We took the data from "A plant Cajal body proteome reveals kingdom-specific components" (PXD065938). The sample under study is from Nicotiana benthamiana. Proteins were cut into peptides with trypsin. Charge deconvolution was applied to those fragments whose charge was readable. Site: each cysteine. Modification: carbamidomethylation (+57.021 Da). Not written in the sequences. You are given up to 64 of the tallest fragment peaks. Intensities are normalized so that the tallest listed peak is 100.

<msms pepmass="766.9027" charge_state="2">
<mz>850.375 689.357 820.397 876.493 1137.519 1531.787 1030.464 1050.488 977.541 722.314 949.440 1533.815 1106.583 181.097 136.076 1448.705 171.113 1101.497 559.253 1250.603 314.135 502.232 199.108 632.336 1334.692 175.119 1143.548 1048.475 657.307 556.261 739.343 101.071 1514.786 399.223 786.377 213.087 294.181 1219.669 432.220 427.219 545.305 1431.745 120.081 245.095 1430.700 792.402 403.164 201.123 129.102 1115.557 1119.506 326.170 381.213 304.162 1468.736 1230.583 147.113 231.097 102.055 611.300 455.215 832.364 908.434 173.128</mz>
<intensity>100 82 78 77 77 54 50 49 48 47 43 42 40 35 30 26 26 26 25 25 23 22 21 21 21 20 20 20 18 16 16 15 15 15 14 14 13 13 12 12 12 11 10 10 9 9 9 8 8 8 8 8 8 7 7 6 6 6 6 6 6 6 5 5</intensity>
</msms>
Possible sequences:
* TPDLETPSYQILR	99%
PTMs: none | Molecular formula: C68H109N17O23 | Share of listed intensity explained: 31% | Bond coverage: 7 of 12 | Neutral mass: 1531.791 Da | Residues whose order the peaks leave open: P7-L12
Matched peaks: Imm-Q (101.071), Imm-E (102.055), Imm-Y (136.076), a2 (171.113), y1 (175.119), b2-H2O (181.097), b2 (199.108), b3 (314.135), int PDL (326.170), a4 (399.223), b4 (427.219), int PDLE (455.215), b5 (556.261), b6 (657.307), y7 (876.493), y8 (977.541), y9 (1106.583), y10 (1219.669), y11 (1334.692), y12 (1431.745)